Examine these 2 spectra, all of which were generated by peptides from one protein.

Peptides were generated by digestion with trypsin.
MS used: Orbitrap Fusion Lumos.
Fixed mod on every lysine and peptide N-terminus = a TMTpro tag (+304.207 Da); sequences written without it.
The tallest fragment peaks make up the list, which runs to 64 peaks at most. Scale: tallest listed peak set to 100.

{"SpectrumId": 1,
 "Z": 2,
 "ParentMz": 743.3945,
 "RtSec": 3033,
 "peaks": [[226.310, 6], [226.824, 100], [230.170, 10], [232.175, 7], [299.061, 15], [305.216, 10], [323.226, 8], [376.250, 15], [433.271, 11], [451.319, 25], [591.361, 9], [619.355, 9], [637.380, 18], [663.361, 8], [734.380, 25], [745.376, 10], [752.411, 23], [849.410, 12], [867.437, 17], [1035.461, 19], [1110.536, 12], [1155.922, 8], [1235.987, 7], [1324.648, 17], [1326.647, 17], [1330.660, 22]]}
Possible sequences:
* AGWN(+0.98)DADK, 99%
Ions assigned:
305.216 → intact tag
376.250 → b1
433.271 → b2
451.319 → y1
591.361 → a3
619.355 → b3
637.380 → y3
734.380 → b4
752.411 → y4
849.410 → b5
867.437 → y5
1035.461 → b7
1110.536 → y7

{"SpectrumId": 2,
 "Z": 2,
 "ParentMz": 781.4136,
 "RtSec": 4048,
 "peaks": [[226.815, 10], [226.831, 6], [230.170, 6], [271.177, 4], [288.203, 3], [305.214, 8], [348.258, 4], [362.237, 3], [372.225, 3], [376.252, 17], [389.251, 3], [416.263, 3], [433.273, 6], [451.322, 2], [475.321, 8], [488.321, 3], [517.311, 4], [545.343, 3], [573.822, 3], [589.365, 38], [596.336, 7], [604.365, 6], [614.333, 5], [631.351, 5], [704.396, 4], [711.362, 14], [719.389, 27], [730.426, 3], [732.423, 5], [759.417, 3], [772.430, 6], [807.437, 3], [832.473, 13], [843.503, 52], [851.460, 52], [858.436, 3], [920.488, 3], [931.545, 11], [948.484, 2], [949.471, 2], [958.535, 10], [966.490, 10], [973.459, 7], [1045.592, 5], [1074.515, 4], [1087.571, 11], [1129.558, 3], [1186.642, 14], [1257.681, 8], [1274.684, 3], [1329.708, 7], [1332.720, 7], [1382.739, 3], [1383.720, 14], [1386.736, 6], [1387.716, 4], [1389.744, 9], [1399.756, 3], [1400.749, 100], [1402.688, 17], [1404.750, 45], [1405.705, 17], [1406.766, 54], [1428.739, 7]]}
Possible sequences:
* GAYN(+0.98)FDTVTLR, 99%
Ions assigned:
271.177 → y2-NH3
288.203 → y2
305.214 → intact tag
362.237 → b1
372.225 → y3-NH3
389.251 → y3
433.273 → b2
488.321 → y4
589.365 → y5
596.336 → b3
704.396 → y6
711.362 → b4
851.460 → y7
858.436 → b5
948.484 → y8-H2O
949.471 → y8-NH3
966.490 → y8
973.459 → b6
1074.515 → b7
1129.558 → y9
1387.716 → b10

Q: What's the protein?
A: ABC-type Dipeptide transport protein, periplasmic (dppA, Q6MQU9).

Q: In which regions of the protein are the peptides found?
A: GAYNFDTVTLR (223-233), AGWNDADK (359-366).

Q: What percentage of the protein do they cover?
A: The peptides include 19 of the 540 residues of the protein (4%).